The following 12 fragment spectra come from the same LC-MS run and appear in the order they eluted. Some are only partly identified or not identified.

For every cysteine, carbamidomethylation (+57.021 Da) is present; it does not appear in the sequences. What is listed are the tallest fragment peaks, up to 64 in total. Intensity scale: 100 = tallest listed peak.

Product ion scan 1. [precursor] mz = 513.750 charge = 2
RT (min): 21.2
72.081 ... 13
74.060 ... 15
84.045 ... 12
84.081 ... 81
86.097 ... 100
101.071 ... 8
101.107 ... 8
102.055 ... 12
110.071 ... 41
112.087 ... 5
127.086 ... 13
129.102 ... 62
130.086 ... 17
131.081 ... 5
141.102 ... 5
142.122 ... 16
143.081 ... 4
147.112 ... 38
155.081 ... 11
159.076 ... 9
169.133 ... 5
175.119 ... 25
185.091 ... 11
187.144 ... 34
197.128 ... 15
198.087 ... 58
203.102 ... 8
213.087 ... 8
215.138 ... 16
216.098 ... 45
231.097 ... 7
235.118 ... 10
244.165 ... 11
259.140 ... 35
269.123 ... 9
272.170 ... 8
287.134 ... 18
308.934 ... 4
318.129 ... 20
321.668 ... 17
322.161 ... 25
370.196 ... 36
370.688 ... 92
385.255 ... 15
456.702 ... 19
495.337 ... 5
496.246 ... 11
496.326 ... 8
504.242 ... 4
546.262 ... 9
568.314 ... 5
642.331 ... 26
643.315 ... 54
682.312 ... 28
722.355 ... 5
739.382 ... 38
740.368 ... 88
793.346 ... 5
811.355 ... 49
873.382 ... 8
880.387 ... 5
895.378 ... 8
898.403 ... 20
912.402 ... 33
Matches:
* ASGAPPGGQQ(+0.98)R (prob. 60%)
* ASGAPPGGQ(+0.98)QR (prob. 35%)
The peaks do not settle the modification site.
Protein's organism: Macaca mulatta
Fragment ions for the leading candidate: 175.119 y1 +R | 546.262 y5 | 643.315 y6 +P | 322.161 y6 2+ | 740.368 y7 +P | 370.688 y7 2+ | 159.076 b2 +AS | 216.098 b3 +G | 287.134 b4 +A | 198.087 b3-H2O | 269.123 b4-H2O | 131.081 a2 | 259.140 a4 | 84.045 imm(Q-NH3) | 101.071 imm(Q) | 112.087 imm(R-NH3)

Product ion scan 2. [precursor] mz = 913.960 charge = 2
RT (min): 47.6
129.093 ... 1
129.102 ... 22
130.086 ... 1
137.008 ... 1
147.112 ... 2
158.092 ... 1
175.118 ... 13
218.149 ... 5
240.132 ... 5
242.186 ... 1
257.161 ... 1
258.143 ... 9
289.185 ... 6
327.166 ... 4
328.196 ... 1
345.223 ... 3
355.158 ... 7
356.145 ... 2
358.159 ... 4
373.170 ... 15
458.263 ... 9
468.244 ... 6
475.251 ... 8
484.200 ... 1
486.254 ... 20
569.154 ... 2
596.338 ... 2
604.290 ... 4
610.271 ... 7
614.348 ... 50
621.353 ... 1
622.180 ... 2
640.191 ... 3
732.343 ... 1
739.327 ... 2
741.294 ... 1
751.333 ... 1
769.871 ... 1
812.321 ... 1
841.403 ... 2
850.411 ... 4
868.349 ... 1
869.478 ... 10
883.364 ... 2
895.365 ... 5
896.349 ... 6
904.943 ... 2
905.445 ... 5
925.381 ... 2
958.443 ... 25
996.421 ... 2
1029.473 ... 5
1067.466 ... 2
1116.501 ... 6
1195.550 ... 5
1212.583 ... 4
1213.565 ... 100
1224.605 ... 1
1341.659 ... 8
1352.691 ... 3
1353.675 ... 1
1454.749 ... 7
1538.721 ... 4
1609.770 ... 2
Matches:
* KEDLKPSAPQ(+0.98)QEGEAAK (prob. 85%)
* KEDLKPSAPQQ(+0.98)EGEAAK (prob. 10%)
The peaks do not settle the modification site.
Molecular formula: C77H127N21O30
Theoretical neutral mass: 1825.9058 Da
Fragment ions for the leading candidate: 147.112 y1 +K | 218.149 y2 +A | 289.185 y3 +A | 475.251 y5 +GE | 604.290 y6 +E | 732.343 y7 +Q | 958.443 y9 +PQ(+0.98) | 1029.473 y10 +A | 1116.501 y11 +S | 1213.565 y12 +P | 1341.659 y13 +K | 1454.749 y14 +L | 258.143 b2 +KE | 373.170 b3 +D | 486.254 b4 +L | 614.348 b5 +K | 869.478 b8 +PSA | 1538.721 b14 | 769.871 b14 2+ | 1609.770 b15 +A | 129.102 y1-H2O | 130.086 y1-NH3 | 1195.550 y12-H2O | 841.403 y16-NH3 2+ | 240.132 b2-H2O | 355.158 b3-H2O | 356.145 b3-NH3 | 468.244 b4-H2O | 596.338 b5-H2O | 904.943 precursor-H2O 2+ | 905.445 precursor-NH3 2+ | 242.186 int. LK | 358.159 int. EDL | 484.200 int. PQ(+0.98)QE

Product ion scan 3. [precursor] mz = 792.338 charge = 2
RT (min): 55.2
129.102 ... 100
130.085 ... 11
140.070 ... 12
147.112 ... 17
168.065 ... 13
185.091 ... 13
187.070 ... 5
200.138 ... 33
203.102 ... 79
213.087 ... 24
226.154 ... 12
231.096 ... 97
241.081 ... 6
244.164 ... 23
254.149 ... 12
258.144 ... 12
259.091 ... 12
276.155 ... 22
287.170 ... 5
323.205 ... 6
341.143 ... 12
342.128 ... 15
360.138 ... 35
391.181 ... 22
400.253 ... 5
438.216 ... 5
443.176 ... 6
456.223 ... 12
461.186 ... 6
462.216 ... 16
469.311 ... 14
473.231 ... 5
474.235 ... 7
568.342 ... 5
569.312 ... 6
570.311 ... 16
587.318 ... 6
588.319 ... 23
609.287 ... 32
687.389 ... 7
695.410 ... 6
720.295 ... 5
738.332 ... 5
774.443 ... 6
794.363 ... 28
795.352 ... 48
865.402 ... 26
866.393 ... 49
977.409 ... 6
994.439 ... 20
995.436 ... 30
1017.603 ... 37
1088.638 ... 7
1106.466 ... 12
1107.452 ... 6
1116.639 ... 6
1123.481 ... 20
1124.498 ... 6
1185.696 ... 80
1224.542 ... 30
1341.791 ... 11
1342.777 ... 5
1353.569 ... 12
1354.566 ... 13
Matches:
* TEETQEAGQ(+0.98)FADEK (prob. 98%)
Molecular formula: C65H98N16O30
Theoretical neutral mass: 1582.6635 Da
Fragment ions: 147.112 y1 +K | 276.155 y2 +E | 391.181 y3 +D | 462.216 y4 +A | 609.287 y5 +F | 738.332 y6 +Q(+0.98) | 795.352 y7 +G | 866.393 y8 +A | 995.436 y9 +E | 1123.481 y10 +Q | 1224.542 y11 +T | 1353.569 y12 +E | 231.096 b2 +TE | 360.138 b3 +E | 461.186 b4 +T | 129.102 y1-H2O | 130.085 y1-NH3 | 258.144 y2-H2O | 977.409 y9-H2O | 1106.466 y10-NH3 | 213.087 b2-H2O | 342.128 b3-H2O | 443.176 b4-H2O | 203.102 a2 | 187.070 int. GQ(+0.98) | 241.081 int. EE-H2O | 259.091 int. EE | 1354.566 y12 isotope

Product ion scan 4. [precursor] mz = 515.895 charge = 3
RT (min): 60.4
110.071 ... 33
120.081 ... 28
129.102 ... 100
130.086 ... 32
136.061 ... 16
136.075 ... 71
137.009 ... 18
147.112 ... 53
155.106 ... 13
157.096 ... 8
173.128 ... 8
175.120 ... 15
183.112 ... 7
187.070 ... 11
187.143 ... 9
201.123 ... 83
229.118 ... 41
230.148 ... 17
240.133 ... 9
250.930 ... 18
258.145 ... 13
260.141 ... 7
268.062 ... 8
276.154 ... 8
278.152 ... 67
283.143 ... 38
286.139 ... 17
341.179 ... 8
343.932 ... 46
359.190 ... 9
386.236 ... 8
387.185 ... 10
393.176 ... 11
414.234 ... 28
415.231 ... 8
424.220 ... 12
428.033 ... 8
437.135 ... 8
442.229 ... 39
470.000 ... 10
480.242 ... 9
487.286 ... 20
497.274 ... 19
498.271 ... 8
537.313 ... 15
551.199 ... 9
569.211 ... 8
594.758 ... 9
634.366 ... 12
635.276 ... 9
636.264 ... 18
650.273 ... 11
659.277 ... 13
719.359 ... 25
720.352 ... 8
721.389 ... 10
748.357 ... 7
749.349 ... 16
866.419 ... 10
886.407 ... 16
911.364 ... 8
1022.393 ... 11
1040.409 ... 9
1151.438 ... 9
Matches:
* VEEGMNHINQ(+0.98)DMK (prob. 60%)
* VEEGMNHIN(+0.98)QDMK (prob. 40%)
The peaks do not settle the modification site.
Fragment ions for the leading candidate: 147.112 y1 +K | 278.152 y2 +M | 393.176 y3 +D | 636.264 y5 +NQ(+0.98) | 749.349 y6 +I | 886.407 y7 +H | 594.758 y10 2+ +GMN | 659.277 y11 2+ +E | 229.118 b2 +VE | 129.102 y1-H2O | 130.086 y1-NH3 | 260.141 y2-H2O | 650.273 y11-H2O 2+ | 201.123 a2 | 110.071 imm(H)

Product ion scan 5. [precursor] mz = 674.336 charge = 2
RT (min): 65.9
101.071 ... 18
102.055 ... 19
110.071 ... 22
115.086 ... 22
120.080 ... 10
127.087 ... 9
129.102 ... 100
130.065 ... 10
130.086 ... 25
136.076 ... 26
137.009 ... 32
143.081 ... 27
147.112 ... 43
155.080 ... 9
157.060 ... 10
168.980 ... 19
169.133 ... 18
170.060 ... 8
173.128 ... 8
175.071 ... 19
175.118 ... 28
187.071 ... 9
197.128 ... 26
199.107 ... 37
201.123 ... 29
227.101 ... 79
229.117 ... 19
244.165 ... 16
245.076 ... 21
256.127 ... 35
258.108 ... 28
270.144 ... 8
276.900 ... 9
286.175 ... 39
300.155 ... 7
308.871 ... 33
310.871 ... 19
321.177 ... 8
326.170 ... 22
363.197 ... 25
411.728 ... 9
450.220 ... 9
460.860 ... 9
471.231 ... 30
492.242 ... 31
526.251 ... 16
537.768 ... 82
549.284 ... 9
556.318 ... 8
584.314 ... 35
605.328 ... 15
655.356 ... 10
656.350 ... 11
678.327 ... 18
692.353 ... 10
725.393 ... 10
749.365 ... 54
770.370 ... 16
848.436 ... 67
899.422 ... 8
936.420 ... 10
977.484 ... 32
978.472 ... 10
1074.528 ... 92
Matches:
* SSVPEVAEVESSK (prob. 99%)
Molecular formula: C56H94N14O24
Theoretical neutral mass: 1346.6565 Da
Fragment ions: 147.112 y1 +K | 321.177 y3 +SS | 450.220 y4 +E | 549.284 y5 +V | 678.327 y6 +E | 749.365 y7 +A | 848.436 y8 +V | 977.484 y9 +E | 1074.528 y10 +P | 537.768 y10 2+ | 175.071 b2 +SS | 129.102 y1-H2O | 130.086 y1-NH3 | 157.060 b2-H2O | 256.127 b3-H2O | 300.155 int. EVA | 326.170 int. VPE | 526.251 int. PEVAE | 102.055 imm(E)

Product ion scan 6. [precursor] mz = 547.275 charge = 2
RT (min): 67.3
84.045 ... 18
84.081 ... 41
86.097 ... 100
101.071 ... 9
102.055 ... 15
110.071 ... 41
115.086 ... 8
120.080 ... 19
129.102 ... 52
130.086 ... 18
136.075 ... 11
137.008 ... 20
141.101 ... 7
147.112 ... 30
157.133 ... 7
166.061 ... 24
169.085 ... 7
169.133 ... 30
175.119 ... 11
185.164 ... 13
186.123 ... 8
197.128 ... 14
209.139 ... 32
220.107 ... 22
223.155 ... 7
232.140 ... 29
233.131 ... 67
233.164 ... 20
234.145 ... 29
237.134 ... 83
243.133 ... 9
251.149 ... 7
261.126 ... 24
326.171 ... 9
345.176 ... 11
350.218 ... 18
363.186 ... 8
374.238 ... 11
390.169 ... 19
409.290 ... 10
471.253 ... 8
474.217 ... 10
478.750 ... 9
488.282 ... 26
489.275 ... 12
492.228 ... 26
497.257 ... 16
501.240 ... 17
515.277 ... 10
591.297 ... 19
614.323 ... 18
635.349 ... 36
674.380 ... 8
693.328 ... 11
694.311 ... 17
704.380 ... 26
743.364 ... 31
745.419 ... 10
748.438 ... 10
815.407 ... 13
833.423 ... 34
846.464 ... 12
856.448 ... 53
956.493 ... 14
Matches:
* M(+15.99)LQ(+0.98)LVEESK (prob. 99%)
Molecular formula: C46H80N10O18S
Theoretical neutral mass: 1092.5373 Da
Fragment ions: 147.112 y1 +K | 234.145 y2 +S | 363.186 y3 +E | 492.228 y4 +E | 591.297 y5 +V | 704.380 y6 +L | 833.423 y7 +Q(+0.98) | 261.126 b2 +M(+15.99)L | 390.169 b3 +Q(+0.98) | 129.102 y1-H2O | 130.086 y1-NH3 | 345.176 y3-H2O | 474.217 y4-H2O | 815.407 y7-H2O | 197.128 b2-CH4SO | 326.171 b3-CH4SO | 233.131 a2 | 515.277 precursor-CH4SO 2+ | 84.045 imm(E-H2O) | 84.081 imm(K-NH3) | 86.097 imm(L/I) | 102.055 imm(E)

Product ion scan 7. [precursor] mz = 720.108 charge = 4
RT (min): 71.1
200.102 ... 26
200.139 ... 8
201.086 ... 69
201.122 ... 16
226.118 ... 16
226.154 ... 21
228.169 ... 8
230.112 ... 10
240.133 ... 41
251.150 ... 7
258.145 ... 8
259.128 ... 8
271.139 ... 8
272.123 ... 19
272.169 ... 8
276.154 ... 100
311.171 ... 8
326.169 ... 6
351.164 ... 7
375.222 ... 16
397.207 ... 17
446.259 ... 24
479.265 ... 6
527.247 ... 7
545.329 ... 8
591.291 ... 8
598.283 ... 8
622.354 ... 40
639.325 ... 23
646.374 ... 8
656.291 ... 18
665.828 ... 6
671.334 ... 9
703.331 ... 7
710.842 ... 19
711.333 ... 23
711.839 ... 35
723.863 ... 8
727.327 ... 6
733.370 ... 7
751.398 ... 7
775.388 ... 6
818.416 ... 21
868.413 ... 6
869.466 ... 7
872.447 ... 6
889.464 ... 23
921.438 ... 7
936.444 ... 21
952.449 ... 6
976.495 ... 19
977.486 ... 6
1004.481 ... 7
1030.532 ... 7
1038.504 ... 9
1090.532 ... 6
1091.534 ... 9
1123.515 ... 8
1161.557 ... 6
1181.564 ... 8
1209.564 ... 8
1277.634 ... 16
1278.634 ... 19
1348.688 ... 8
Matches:
* AQ(+0.98)APAASAEEPKPVEAPAANSDQTVAVKE (prob. 80%)
* other (prob. 20%)
Fragment ions: 276.154 y2 +KE | 375.222 y3 +V | 446.259 y4 +A | 545.329 y5 +V | 646.374 y6 +T | 889.464 y8 +DQ | 976.495 y9 +S | 1090.532 y10 +N | 201.086 b2 +AQ(+0.98) | 272.123 b3 +A | 598.283 b7 | 258.145 y2-H2O | 259.128 y2-NH3 | 351.164 b4-H2O | 665.828 b14-H2O 2+ | 230.112 int. AAS | 240.133 int. APA | 311.171 int. APAA | 326.169 int. PVE | 397.207 int. PVEA | 527.247 int. PAASAE | 622.354 int. PKPVEA

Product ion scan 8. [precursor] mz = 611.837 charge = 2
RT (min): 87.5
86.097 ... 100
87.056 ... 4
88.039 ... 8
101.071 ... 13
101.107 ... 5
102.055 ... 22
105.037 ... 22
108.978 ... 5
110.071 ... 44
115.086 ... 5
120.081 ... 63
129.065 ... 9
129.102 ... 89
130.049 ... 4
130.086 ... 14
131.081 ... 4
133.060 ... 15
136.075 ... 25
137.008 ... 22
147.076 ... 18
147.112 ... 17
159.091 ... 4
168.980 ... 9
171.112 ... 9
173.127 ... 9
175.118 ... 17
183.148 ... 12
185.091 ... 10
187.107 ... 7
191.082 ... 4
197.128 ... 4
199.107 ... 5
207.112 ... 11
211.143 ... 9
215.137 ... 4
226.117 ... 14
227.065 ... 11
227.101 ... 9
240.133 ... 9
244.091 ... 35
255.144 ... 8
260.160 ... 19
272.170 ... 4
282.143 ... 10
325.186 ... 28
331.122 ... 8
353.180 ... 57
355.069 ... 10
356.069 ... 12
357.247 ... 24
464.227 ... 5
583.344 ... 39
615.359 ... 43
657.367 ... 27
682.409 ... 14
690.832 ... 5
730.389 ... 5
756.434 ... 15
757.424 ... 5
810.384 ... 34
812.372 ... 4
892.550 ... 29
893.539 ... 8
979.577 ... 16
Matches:
* NQ(+0.98)SPIVPEPLK (prob. 60%)
* N(+0.98)QSPIVPEPLK (prob. 40%)
The peaks do not settle the modification site.
Fragment ions for the leading candidate: 147.112 y1 +K | 357.247 y3 +PL | 583.344 y5 +PE | 682.409 y6 +V | 892.550 y8 +PI | 979.577 y9 +S | 244.091 b2 +NQ(+0.98) | 331.122 b3 +S | 129.102 y1-H2O | 130.086 y1-NH3 | 227.065 b2-NH3 | 87.056 a1 | 86.097 imm(L/I) | 101.107 imm(K) | 102.055 imm(E)

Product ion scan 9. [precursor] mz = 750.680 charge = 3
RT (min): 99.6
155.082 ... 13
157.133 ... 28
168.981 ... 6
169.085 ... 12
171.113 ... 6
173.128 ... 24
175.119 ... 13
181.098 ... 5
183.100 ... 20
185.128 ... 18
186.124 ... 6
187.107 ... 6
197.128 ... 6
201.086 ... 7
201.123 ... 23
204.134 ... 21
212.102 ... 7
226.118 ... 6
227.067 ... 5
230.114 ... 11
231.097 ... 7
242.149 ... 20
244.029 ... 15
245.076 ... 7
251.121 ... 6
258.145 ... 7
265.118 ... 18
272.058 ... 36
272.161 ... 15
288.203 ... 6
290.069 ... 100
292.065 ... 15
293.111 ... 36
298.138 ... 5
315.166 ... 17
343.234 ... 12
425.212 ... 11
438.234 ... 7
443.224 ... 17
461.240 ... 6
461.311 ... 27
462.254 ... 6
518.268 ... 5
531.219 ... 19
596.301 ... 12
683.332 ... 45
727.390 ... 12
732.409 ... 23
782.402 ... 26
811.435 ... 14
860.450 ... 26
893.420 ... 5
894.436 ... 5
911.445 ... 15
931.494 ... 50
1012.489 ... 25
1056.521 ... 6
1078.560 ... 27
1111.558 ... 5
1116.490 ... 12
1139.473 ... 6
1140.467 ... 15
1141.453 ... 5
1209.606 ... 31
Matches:
* MDKNASTFEDVTQ(+0.98)VSSAYQK (prob. 90%)
Molecular formula: C95H148N24O37S
Theoretical neutral mass: 2249.0158 Da
Protein's organism: Macaca mulatta
Fragment ions: 438.234 y3 +YQK | 596.301 y5 +SA | 683.332 y6 +S | 782.402 y7 +V | 911.445 y8 +Q(+0.98) | 1012.489 y9 +T | 1111.558 y10 +V | 1139.473 b10 | 258.145 y2-NH3

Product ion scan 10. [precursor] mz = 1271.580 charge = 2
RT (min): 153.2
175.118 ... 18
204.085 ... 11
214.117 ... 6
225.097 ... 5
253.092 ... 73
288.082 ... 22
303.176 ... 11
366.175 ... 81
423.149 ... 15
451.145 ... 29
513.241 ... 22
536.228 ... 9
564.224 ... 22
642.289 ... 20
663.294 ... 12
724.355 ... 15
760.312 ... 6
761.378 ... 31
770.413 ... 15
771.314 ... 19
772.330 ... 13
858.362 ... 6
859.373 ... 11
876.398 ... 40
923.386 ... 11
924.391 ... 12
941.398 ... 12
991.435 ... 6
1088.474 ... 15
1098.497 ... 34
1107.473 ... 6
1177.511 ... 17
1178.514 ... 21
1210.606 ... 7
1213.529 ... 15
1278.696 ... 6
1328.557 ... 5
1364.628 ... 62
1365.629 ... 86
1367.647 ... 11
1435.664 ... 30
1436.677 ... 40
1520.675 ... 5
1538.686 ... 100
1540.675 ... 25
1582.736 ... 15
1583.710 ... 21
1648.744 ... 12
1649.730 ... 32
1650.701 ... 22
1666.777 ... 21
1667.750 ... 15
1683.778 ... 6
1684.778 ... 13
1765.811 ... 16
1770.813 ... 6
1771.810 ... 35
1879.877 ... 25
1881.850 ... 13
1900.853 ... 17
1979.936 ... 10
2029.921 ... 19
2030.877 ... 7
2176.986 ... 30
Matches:
* DHLFEESTFAPYIDDLSEEQR selected as M+1 (prob. 99%)
Molecular formula: C112H161N27O41
Theoretical neutral mass: 2540.1343 Da
Fragment ions: 175.118 y1 +R | 303.176 y2 +Q | 761.378 y6 | 876.398 y7 +D | 991.435 y8 +D | 1364.628 y11 +PYI | 1435.664 y12 +A | 1582.736 y13 +F | 1683.778 y14 +T | 1770.813 y15 +S | 1088.474 y18 2+ +FEE | 253.092 b2 +DH | 366.175 b3 +L | 513.241 b4 +F | 642.289 b5 +E | 858.362 b7 +ES | 1177.511 b10 +TFA | 859.373 y7-NH3 | 1881.850 y16-H2O | 941.398 b8-H2O | 225.097 a2 | 1178.514 b10 isotope | 1365.629 y11 isotope | 1436.677 y12 isotope | 1684.778 y14 isotope | 1771.810 y15 isotope

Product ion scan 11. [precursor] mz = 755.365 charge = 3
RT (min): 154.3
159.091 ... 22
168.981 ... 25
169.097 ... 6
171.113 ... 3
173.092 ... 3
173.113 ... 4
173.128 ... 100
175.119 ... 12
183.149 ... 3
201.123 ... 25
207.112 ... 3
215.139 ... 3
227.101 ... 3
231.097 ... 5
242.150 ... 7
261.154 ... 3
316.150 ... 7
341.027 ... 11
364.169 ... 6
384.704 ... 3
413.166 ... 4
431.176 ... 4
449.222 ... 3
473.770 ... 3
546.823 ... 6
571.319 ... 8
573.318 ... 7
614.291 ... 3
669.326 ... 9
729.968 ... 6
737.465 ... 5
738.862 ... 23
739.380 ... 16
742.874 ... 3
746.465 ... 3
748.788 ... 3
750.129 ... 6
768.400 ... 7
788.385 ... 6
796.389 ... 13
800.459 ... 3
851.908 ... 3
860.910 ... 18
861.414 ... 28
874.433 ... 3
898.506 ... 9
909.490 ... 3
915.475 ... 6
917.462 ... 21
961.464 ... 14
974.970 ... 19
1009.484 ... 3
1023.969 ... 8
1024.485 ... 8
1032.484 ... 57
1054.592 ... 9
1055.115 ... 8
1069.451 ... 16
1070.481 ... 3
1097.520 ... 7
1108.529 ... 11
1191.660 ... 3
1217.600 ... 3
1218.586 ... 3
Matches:
* SIDDLEDQLYQ(+0.98)QLEQNRR (prob. 35%)
* SIDDLEDQLYQQ(+0.98)LEQNRR (prob. 35%)
* SIDDLEDQ(+0.98)LYQQLEQNRR (prob. 10%)
* other (prob. 20%)
The peaks do not settle the modification site.
Fragment ions for the leading candidate: 175.119 y1 +R | 573.318 y4 +QNR | 796.389 y12 2+ | 860.910 y13 2+ +E | 917.462 y14 2+ +L | 974.970 y15 2+ +D | 1032.484 y16 2+ +D | 201.123 b2 +SI | 316.150 b3 +D | 431.176 b4 +D | 1217.600 y9-H2O | 1218.586 y9-NH3 | 851.908 y13-H2O 2+ | 1023.969 y16-NH3 2+ | 413.166 b4-H2O | 173.128 a2 | 242.150 int. QL | 861.414 y13 2+ isotope

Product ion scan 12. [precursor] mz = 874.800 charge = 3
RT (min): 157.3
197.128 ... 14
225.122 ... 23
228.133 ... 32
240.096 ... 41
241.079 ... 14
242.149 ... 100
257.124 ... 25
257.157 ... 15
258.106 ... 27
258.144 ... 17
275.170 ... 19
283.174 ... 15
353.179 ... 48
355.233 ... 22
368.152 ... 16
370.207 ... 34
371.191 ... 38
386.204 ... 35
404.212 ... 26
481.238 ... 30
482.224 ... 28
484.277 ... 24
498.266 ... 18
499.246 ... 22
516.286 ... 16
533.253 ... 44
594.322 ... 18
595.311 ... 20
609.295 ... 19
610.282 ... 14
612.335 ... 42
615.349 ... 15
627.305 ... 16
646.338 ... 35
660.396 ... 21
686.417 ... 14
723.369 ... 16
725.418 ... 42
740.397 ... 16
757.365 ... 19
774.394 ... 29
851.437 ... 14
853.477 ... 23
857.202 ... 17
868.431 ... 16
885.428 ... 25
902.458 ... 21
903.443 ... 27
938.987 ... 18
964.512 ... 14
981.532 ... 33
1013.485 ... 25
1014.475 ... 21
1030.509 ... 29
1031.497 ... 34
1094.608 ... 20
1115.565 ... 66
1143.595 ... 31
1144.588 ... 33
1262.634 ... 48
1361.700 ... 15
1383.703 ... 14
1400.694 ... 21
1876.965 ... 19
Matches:
* LQLEQIQQLQQ(+0.98)QLQQQLEEQK (prob. 40%)
* LQLEQIQQLQQQ(+0.98)LQQQLEEQK (prob. 30%)
* LQLEQIQQLQQQLQQQLEEQK selected as M+1 (prob. 10%)
* LQLEQIQQLQQQLQQ(+0.98)QLEEQK (prob. 10%)
Fragment ions for the leading candidate: 275.170 y2 +QK | 404.212 y3 +E | 533.253 y4 +E | 646.338 y5 +L | 774.394 y6 +Q | 902.458 y7 +Q | 1030.509 y8 +Q | 1143.595 y9 +L | 1400.694 y11 +Q(+0.98)Q | 242.149 b2 +LQ | 355.233 b3 +L | 484.277 b4 +E | 612.335 b5 +Q | 725.418 b6 +I | 853.477 b7 +Q | 981.532 b8 +Q | 1094.608 b9 +L | 258.144 y2-NH3 | 386.204 y3-H2O | 757.365 y6-NH3 | 885.428 y7-NH3 | 1013.485 y8-NH3 | 225.122 b2-NH3 | 594.322 b5-H2O | 595.311 b5-NH3 | 964.512 b8-NH3 | 240.096 int. EQ-H2O | 257.124 int. QQ | 258.106 int. EQ | 353.179 int. QLE-H2O | 370.207 int. QIQ | 371.191 int. QLE | 498.266 int. QIQQ | 499.246 int. QLEQ | 1144.588 y9 isotope

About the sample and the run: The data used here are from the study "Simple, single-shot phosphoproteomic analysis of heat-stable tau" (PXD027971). The study covers Macaca mulatta and Rattus norvegicus. Protease: trypsin. Instrument for these spectra: Q Exactive.